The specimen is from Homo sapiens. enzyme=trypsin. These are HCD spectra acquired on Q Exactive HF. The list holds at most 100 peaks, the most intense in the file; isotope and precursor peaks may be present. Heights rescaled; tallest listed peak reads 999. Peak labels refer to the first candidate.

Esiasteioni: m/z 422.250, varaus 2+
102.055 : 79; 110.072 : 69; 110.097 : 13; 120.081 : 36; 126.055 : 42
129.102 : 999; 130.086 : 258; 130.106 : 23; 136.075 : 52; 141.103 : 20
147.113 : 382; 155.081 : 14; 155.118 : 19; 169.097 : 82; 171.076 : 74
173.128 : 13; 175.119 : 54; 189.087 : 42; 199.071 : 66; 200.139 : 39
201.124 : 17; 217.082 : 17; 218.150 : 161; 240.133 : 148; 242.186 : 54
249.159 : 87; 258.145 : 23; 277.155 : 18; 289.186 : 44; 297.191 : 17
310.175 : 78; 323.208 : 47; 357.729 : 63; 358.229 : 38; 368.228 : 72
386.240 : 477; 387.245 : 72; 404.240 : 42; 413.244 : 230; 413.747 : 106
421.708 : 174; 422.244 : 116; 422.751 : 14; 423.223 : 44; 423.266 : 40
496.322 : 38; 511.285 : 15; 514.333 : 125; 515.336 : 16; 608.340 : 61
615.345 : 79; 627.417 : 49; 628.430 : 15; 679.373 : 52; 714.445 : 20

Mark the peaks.
147.113 -> y1 +K, 218.150 -> y2 +A, 289.186 -> y3 +A, 386.240 -> y4 +P, 514.333 -> y5 +K, 627.417 -> y6 +L, 714.445 -> y7 +S, 357.729 -> y7 2+, 217.082 -> b2 +ES, 129.102 -> y1-H2O, 130.086 -> y1-NH3, 200.139 -> y2-H2O, 201.124 -> y2-NH3, 368.228 -> y4-H2O, 249.159 -> y5-NH3 2+, 199.071 -> b2-H2O, 608.340 -> b6-H2O, 679.373 -> b7-H2O, 102.055 -> a1, 189.087 -> a2, 413.244 -> parent-H2O 2+, 141.103 -> internal PA-CO, 169.097 -> internal PA, 240.133 -> internal PAA, 242.186 -> internal LK, 297.191 -> internal KPA, 130.106 -> y1-H2O M+1, 358.229 -> y7 2+ M+1, 387.245 -> y4 M+1, 413.747 -> parent-H2O 2+ M+1, 515.336 -> y5 M+1

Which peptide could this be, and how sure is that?
ESLKPAAK [99%]